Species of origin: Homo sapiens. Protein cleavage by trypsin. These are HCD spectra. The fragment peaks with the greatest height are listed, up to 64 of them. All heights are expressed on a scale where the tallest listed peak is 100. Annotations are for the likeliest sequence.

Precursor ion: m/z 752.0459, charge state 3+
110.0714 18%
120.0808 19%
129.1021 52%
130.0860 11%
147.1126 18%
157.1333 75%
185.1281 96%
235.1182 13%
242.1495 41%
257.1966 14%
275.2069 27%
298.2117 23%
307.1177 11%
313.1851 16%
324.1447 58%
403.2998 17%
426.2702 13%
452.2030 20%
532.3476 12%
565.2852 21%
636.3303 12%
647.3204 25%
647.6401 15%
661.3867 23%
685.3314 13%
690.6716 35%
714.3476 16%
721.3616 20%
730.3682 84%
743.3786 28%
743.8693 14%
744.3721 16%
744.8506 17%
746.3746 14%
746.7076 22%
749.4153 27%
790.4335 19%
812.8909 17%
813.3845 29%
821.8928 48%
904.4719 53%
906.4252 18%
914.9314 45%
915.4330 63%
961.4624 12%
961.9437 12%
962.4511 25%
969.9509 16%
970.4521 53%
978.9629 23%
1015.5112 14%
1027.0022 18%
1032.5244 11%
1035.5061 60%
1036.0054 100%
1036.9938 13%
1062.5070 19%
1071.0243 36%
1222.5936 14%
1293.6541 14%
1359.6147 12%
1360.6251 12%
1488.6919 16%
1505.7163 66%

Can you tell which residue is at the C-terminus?
It is lysine (K).

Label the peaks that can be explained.
147.11 y1; 275.21 y2; 403.30 y3; 532.35 y4; 661.39 y5; 790.43 y6; 904.47 y7; 1032.52 y8; 1293.65 y10; 647.32 y10^2; 1505.72 y12; 821.89 y13^2; 914.93 y14^2; 978.96 y15^2; 1035.51 y16^2; 690.67 y16^3; 1071.02 y17^2; 714.35 y17^3; 185.13 b2; 298.21 b3; 426.27 b4; 749.42 b6; 1222.59 b10; 129.10 y1-H2O; 130.09 y1-NH3; 257.20 y2-H2O; 1015.51 y8-NH3; 1488.69 y12-NH3; 744.85 y12-NH3^2; 812.89 y13-H2O^2; 813.38 y13-NH3^2; 906.43 y14-NH3^2; 969.95 y15-H2O^2; 970.45 y15-NH3^2; 1027.00 y16-NH3^2; 1062.51 y17-NH3^2; 157.13 a2; 746.37 precursor-NH3^3; 235.12 int HP; 242.15 int LQ; 313.19 int ALQ; 324.14 int WH; 452.20 int QWH; 565.29 int LQWH; 110.07 H immonium; 120.08 F immonium; 746.71 precursor-NH3^3+i; 915.43 y14^2+i; 1036.01 y16^2+i

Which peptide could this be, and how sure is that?
LALQWHPDNFQNEEEKKK [very high]